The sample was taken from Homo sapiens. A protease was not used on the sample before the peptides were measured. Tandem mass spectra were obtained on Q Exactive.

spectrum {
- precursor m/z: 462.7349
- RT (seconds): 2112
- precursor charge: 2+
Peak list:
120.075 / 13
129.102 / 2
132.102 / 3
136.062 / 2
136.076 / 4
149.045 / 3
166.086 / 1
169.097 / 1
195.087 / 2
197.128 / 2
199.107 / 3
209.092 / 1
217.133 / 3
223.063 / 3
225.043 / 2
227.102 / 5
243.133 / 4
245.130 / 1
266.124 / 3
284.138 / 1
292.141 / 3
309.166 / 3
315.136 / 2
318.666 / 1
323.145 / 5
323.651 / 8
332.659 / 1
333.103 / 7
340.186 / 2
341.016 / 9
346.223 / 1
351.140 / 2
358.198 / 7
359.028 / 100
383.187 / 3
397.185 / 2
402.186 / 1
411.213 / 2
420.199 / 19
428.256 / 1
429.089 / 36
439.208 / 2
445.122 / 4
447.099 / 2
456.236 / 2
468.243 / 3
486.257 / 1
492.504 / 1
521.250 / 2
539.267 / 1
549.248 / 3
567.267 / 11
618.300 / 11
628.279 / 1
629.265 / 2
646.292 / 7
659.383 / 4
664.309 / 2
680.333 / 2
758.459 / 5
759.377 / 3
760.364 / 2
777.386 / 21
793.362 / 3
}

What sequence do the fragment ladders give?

Neutral precursor mass: 923.455 Da, from m/z 462.7349 at charge 2+.

y ions in order from the C-terminus, measured from water plus a proton (19.018):
y1 132.102: +113.084 = L/I
y3 358.198: +226.096 = perhaps E + P (order unknown)
y4 486.257: +128.059 = Q
y6 680.333: +194.076 = perhaps G + H (order unknown)
y7 777.386: +97.053 = P
Step from the final y ion to the whole peptide (MH+): 147.08 = F

b series (read from the N-terminus; start 1.007, a proton):
b2 245.130: +244.123 = perhaps F + P, or L/I + M (order unknown)
b4 439.208: +194.078 = perhaps G + H (order unknown)
b5 567.267: +128.059 = Q
b6 664.309: +97.042 = P
b7 793.362: +129.053 = E
From the last b ion to the whole peptide (MH+ - H2O): 113.09 = L/I

Together the steps give FP(194.078 Da)QPEL, with each open stretch written as its mass. Mass does not tell L from I, so L stands for either.

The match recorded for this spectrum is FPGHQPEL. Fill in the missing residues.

Gap 194.078 -> GH (194.080)
The whole peptide comes to 923.450 Da, against 923.455 measured.

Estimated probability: 0.99
Ions assigned: 132.102 (y1), 217.133 (a2), 243.133 (y2-H2O), 245.130 (b2), 284.138 (b5++), 292.141 (int PGH), 323.145 (int GHQ), 332.659 (b6++), 340.186 (y3-H2O), 358.198 (y3), 397.185 (b7++), 411.213 (a4), 420.199 (int PGHQ), 439.208 (b4), 468.243 (y4-H2O), 486.257 (y4), 549.248 (b5-H2O), 567.267 (b5), 646.292 (int PGHQPE), 664.309 (b6), 680.333 (y6), 759.377 (y7-H2O), 760.364 (y7-NH3), 777.386 (y7), 793.362 (b7)